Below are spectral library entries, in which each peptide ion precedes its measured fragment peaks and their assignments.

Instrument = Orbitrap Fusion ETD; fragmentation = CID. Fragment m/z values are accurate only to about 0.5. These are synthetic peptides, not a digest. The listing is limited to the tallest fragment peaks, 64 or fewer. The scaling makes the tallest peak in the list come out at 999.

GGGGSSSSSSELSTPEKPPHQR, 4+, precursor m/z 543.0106
229.13 35 b(4)+;
298.12 45 b(5)-H2O+;
316.21 30 b(5)+;
330.42 100;
358.07 32;
364.13 51;
458.68 41;
459.29 32;
486.51 28;
488.30 26;
494.96 634 y(8)++;
495.92 96;
497.18 47;
498.23 33;
501.34 79;
502.92 33;
505.84 200;
510.28 355;
514.57 96;
515.20 38;
519.93 50;
522.94 36;
524.61 72;
525.46 122;
526.29 26;
528.87 51;
529.87 425;
531.78 127 y(14)+++ or b(13)-H2O++;
533.40 31;
534.31 999;
536.96 77;
560.67 58;
561.43 36;
562.29 28;
562.89 44;
573.38 48;
577.65 45;
582.47 81 b(14)-H2O++;
583.94 29;
589.18 343 y(10)++;
590.13 203;
606.95 52;
618.98 460 y(17)+++;
634.35 64 y(5)+;
635.64 67;
636.44 38;
641.91 51;
645.58 74;
646.38 34;
647.90 271 y(18)+++;
648.67 30;
666.95 180 y(19)+++;
667.80 34;
674.05 83;
679.96 126;
680.82 28;
685.95 453 y(20)+++;
686.71 66;
709.51 50;
753.62 29;
797.22 27;
862.28 31;
880.34 50 b(11)+;
884.07 27 y(16)++
Estimated probability: 0.99

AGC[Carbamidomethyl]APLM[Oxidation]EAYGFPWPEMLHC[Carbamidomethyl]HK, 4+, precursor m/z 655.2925
459.28 236;
540.57 110;
541.41 131;
542.24 104;
561.92 327;
567.93 199;
568.92 131;
570.30 207 b(6)+;
571.48 100 b(6)+ iso1;
572.47 101;
580.83 114;
595.27 140;
598.14 126;
599.01 104;
602.63 110;
611.42 123;
612.52 105;
617.40 169;
619.49 113;
623.55 135;
627.12 270;
628.93 149;
632.48 119;
633.41 102;
634.02 130;
636.47 245;
637.32 558;
638.34 202;
640.79 186;
643.30 508;
644.29 135;
646.20 401;
646.89 302;
649.20 210;
667.78 284;
668.51 253;
739.56 116;
741.56 184 y(11)++;
748.55 118;
753.57 200;
754.18 470;
770.03 808 y(12)++;
770.85 201;
771.60 140;
777.73 145;
778.66 99;
796.51 138;
797.67 104;
809.60 113;
846.42 147 b(8)+;
851.62 999 y(13)++;
852.46 403;
859.68 110;
860.68 178;
868.63 118;
869.54 106;
874.32 126;
881.71 110;
882.61 192;
886.96 143 y(14)++;
917.50 289 b(9)+;
918.44 140 b(9)+ iso1;
925.54 118;
951.63 137 y(15)++
Estimated probability: 0.99